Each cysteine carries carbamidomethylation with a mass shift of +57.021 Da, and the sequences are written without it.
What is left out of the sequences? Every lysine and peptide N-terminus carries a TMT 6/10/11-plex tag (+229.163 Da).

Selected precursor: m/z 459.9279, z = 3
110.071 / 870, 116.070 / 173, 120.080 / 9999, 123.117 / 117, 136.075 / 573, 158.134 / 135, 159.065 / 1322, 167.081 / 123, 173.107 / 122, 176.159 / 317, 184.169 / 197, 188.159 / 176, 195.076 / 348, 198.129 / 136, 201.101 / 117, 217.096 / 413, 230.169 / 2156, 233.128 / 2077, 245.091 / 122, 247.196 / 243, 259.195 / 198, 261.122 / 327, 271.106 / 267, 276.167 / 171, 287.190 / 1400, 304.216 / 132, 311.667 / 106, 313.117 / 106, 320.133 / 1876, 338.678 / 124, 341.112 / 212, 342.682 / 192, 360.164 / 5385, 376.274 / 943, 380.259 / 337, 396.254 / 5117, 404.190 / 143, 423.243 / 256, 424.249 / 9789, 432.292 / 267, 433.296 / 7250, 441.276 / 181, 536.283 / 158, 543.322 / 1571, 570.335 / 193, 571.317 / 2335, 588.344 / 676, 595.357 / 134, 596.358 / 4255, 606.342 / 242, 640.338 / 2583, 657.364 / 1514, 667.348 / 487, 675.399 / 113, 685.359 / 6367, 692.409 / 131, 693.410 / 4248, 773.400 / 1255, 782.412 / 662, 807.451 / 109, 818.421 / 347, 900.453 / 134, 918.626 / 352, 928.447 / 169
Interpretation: GHFNPYGK
Estimated confidence: 99%
Elemental formula: C59[13C]8H98N14[15N]2O15
Calculated mass: 1376.7607 Da
Explained intensity: 76%
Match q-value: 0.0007
Species: Nematostella vectensis
Peak labels: [(120.080, "imm(F)"), (424.249, "b2"), (433.296, "y2"), (685.359, "b4"), (396.254, "a2"), (596.358, "y3"), (693.410, "y4"), (571.317, "b3"), (230.169, "intact tag"), (233.128, "internal PY-CO"), (543.322, "a3"), (657.364, "a4"), (287.190, "b1"), (376.274, "y1"), (110.071, "imm(H)"), (782.412, "b5"), (136.075, "imm(Y)"), (667.348, "b4-H2O"), (261.122, "internal PY"), (259.195, "a1"), (928.447, "b6-NH3"), (675.399, "y4-H2O"), (807.451, "y5")]

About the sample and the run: Sample from Nematostella vectensis. Sample conditions: material: decellularized mesoglea (extracellular matrix). The proteins were cleaved with trypsin. Note that the instrument was Q Exactive.